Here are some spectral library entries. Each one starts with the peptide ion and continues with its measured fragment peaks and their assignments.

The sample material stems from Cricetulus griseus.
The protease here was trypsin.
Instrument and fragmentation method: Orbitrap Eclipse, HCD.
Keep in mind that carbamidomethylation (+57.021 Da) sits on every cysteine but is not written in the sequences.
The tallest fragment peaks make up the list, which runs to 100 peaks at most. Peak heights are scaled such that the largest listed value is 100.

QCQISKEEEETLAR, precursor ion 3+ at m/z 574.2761
BEGIN PEAKS
568.27 100% <parent-H2O^3>
596.29 62% <y10^2>
976.46 57% <y8>
718.37 53% <y6>
589.33 51% <y5>
708.35 49% <y12-NH3^2>
460.29 49% <y4>
400.13 45% <b3-NH3>
847.41 45% <y7>
272.07 36% <b2-NH3>
309.12 32%
216.13 27% <int SK>
289.10 26% <b2>
652.84 24% <y11^2>
244.07 23%
562.60 23%
359.24 23% <y3>
175.12 23% <y1>
552.78 22% <y9^2>
246.16 22% <y2>
512.23 18% <b4-H2O>
1191.58 17% <y10>
562.27 17%
587.29 17% <y10-H2O^2>
707.86 16% <y12-H2O^2>
716.87 16% <y12^2>
517.75 14%
958.45 14% <y8-H2O>
428.70 14% <b7-H2O^2>
599.26 13% <b5-H2O>
399.14 13% <b3-H2O>
796.88 12% <y13^2>
513.22 12% <b4-NH3>
214.15 12% <int QI-CO>
699.35 11%
581.25 11%
984.40 10%
493.22 10% <b8-H2O^2>
600.25 9% <b5-NH3>
419.70 9%
472.24 9%
829.40 9% <y7-H2O>
454.23 9%
727.36 8% <b6-H2O>
271.09 8% <b2-H2O>
1104.54 8% <y9>
485.22 7%
241.08 7% <int EE-H2O>
857.38 7% <b7-NH3>
643.83 7% <y11-H2O^2>
251.10 7%
937.44 7%
181.06 7%
474.22 7% <int SKEE>
279.10 7%
544.27 6% <y9-NH3^2>
986.42 6% <b8-NH3>
907.44 6%
197.13 6% <int TL-H2O>
198.12 6% <int SK-H2O>
345.18 6% <int SKE>
417.16 6% <b3>
259.09 6% <int EE>
805.38 6%
582.24 5%
571.32 5% <y5-H2O>
195.11 5%
243.09 5%
869.37 5%
215.14 5% <int TL>
543.77 5%
603.26 5%
484.23 5%
557.75 5%
227.05 5%
875.42 5%
740.34 5%
920.41 4%
158.09 4% <y1-NH3>
858.38 4%
861.46 4%
173.13 4% <int IS-CO>
242.15 4% <int QI>
327.17 4% <int SKE-H2O>
593.29 4%
716.35 4%
229.13 4% <y2-NH3>
201.12 4% <int IS>
1115.47 4% <b9-NH3>
233.09 4%
196.14 4%
940.43 4%
732.31 3%
309.16 3%
578.29 3%
616.29 3%
186.09 3%
840.37 3%
248.16 3%
456.21 3%
END PEAKS
Confidence in the match: 0.99

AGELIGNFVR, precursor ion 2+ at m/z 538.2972
BEGIN PEAKS
312.19 100%
592.32 59% <y5>
705.40 44% <y6>
258.11 28% <b3>
818.49 16% <y7>
129.07 16% <b2>
215.14 13% <int EL-CO>
371.19 12% <b4>
720.40 8%
199.18 7% <int LI-CO>
300.16 6% <int GEL>
187.07 6% <int GE>
243.13 6% <int EL>
343.20 6% <a4>
175.12 5% <y1>
227.18 5% <int LI>
136.08 4%
129.10 4%
120.08 4% <imm F>
535.30 4% <y4>
197.13 3%
230.11 3% <a3>
456.28 3%
326.17 3%
421.26 2% <y3>
325.19 2%
575.29 2% <y5-NH3>
130.05 2%
510.27 2%
341.22 2%
439.25 2%
159.09 2%
1004.57 2%
312.14 2%
195.11 2%
159.08 2% <int GE-CO>
360.71 2%
157.13 2%
312.15 2%
244.17 2%
592.21 2%
187.14 1%
201.12 1%
169.13 1%
254.29 1%
211.14 1%
228.13 1%
799.38 1%
130.76 1%
353.19 1% <b4-H2O>
END PEAKS
Confidence in the match: 0.99

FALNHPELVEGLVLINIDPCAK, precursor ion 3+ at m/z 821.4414
BEGIN PEAKS
475.23 100% <y4>
817.38 64% <y7>
1207.61 57% <b11>
604.31 56% <b11^2>
1320.70 52% <b12>
930.47 52% <y8>
1208.59 37%
1043.56 33% <y9>
1061.60 28%
660.85 26% <b12^2>
1419.76 26% <b13>
590.26 25% <y5>
710.38 18% <b13^2>
871.49 18% <b16-H2O^2>
922.48 17% <b8>
1021.55 17% <b9>
227.18 17% <int LI>
703.35 16% <y6>
199.18 14% <int LI-CO>
828.35 14%
647.35 14%
758.43 13% <b14-NH3^2>
575.79 12% <b10^2>
1532.88 11%
1150.59 11% <b10>
646.85 10%
1142.62 9% <y10>
504.28 9%
213.16 9% <int LV>
169.63 8%
650.81 8%
201.12 7% <y2-NH3>
427.24 7%
205.06 6%
200.14 6% <y2-H2O>
347.31 6%
END PEAKS
Confidence in the match: 0.99